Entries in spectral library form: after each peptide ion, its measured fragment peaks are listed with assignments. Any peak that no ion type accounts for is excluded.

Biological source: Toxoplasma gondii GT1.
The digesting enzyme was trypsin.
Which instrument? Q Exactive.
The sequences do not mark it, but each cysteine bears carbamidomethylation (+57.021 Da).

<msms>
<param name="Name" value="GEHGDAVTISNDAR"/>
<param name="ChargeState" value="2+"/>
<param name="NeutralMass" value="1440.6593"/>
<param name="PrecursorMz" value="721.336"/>
<masses>102.055 110.071 159.077 175.119 195.088 201.123 246.156 306.119 324.129 381.149 496.180 562.258 567.216 628.305 638.289 666.279 712.830 776.389 875.454 946.494 1061.525 1118.541</masses>
<heights>186 690 158 305 132 170 936 365 503 276 292 288 297 800 157 367 407 824 440 782 266 999</heights>
<annotation>"Imm-E" "Imm-H" "a2" "y1" "HG internal" "VT internal" "y2" "b3-18" "b3" "b4" "b5" "y5" "b6" "y12(2+)" "a7" "b7" "parent-17(2+)" "y7" "y8" "y9" "y10" "y11"</annotation>
</msms>
Confidence: 0.99

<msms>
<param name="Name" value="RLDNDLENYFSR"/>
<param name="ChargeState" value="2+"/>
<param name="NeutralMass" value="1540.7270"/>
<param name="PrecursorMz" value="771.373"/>
<masses>112.087 120.081 136.076 157.109 158.093 175.119 245.125 262.151 270.193 385.220 392.193 409.219 499.261 597.263 614.288 686.327 727.371 762.368 762.858 856.420 910.432 928.451 953.438 970.459 1043.495 1105.530 1133.517 1140.489 1157.523 1252.599 1272.547 1280.598 1339.630 1367.605 1385.627</masses>
<heights>73 343 324 60 84 318 91 98 73 504 76 51 60 126 597 205 66 198 999 218 54 528 74 218 64 78 140 69 476 57 105 73 65 56 146</heights>
<annotation>"Imm-R-17" "Imm-F" "Imm-Y" "y1-18" "y1-17" "y1" "y2-17" "y2" "b2" "b3" "y3-17" "y3" "b4" "b5-17" "b5" "y5" "b6" "parent-18(2+)" "parent-17(2+)" "b7" "y7-18" "y7" "b8-17" "b8" "y8" "a9" "b9" "y9-17" "y9" "a10" "y10" "b10" "a11" "b11" "y11"</annotation>
</msms>
Confidence: 0.99